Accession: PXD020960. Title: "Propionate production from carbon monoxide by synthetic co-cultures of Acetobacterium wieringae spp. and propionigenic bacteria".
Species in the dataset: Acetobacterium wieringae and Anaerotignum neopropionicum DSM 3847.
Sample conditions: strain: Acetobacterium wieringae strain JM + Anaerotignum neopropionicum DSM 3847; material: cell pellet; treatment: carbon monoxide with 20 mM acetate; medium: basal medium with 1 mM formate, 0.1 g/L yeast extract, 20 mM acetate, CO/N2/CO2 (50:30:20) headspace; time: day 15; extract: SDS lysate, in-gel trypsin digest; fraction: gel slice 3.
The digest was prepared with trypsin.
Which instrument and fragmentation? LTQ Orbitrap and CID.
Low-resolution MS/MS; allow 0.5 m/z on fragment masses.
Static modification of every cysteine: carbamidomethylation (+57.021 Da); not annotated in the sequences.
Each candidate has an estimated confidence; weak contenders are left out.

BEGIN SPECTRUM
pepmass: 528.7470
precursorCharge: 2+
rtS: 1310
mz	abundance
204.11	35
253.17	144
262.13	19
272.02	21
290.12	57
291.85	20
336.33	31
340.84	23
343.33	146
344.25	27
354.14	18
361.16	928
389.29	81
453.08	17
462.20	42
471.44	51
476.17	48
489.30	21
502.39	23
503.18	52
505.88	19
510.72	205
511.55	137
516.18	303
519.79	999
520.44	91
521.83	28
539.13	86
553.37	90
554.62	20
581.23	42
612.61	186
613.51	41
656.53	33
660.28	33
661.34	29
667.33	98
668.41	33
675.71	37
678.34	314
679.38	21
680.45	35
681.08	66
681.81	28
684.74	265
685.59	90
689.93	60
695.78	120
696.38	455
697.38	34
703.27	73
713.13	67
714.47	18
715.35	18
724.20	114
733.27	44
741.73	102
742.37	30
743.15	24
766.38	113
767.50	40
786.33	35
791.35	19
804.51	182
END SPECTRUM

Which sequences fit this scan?
DHTNLDWR, very high

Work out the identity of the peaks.
253.17 b2 | 336.33 b3-H2O | 343.33 y2-H2O or y5-H2O^2+ | 361.16 y2 | 519.79 precursor-H2O^2+ | 553.37 a5 | 678.34 b6-H2O | 696.38 b6 | 697.38 b6 M+1 | 804.51 y6

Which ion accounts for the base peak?
mz=519.79; ion=precursor-H2O^2+; description=the whole peptide after loss of water

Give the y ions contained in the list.
y2 and y6.

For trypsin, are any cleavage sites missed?
The peptide contains none.

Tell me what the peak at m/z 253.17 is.
m/z 253.17 is identified as b2, representing the first 2 residues (DH), charge 1+.